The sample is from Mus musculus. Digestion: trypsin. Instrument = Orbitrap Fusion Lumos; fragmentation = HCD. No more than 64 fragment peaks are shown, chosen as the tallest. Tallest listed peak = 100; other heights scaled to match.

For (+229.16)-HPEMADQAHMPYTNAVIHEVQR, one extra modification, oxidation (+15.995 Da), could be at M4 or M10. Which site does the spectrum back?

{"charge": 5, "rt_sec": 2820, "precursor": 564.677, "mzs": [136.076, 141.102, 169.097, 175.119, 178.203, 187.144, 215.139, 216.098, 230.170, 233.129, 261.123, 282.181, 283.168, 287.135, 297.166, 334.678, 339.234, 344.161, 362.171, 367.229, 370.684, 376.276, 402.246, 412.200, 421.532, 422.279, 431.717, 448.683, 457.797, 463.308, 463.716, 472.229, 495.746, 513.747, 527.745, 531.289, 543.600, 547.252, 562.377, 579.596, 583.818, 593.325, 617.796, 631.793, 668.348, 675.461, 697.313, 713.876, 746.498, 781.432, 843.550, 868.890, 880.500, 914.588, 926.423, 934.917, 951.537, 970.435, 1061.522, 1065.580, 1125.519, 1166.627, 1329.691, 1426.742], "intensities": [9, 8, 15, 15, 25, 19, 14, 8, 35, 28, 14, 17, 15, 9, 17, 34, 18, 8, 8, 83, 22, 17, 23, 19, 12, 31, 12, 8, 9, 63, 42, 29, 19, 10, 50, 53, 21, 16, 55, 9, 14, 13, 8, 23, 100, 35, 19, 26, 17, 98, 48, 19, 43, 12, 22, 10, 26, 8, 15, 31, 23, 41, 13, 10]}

The ions b6(2+) at 463.716, b7(2+) at 527.745 and b8 at 1125.519 fit M4 and not M10. It is on M4, making the peptide (+229.16)-HPEM(+15.99)ADQAHMPYTNAVIHEVQR.

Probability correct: 0.99
Assigned peaks: imm(Y) = 136.076 | y1 = 175.119 | internal-TN = 216.098 | whole tag = 230.170 | internal-PY-CO = 233.129 | internal-PY = 261.123 | internal-TNA = 287.135 | b3(2+) = 297.166 | y5(2+) = 334.678 | a1 = 339.234 | internal-PYT-H2O = 344.161 | internal-PYT = 362.171 | b1 = 367.229 | b4(2+) = 370.684 | y3 = 402.246 | b9(3+) = 421.532 | b6(2+) = 463.716 | b7(2+) = 527.745 | y4 = 531.289 | internal-PYTNA = 547.252 | y10(2+) = 583.818 | b3 = 593.325 | b9(2+) = 631.793 | y5 = 668.348 | b10(2+) = 697.313 | y12(2+) = 713.876 | y6 = 781.432 | b13-H2O(2+) = 868.890 | y7 = 880.500 | b6 = 926.423 | b14(2+) = 934.917 | y8 = 951.537 | b15(2+) = 970.435 | b8-CH4SO = 1061.522 | y9 = 1065.580 | b8 = 1125.519 | y10 = 1166.627 | y11 = 1329.691 | y12 = 1426.742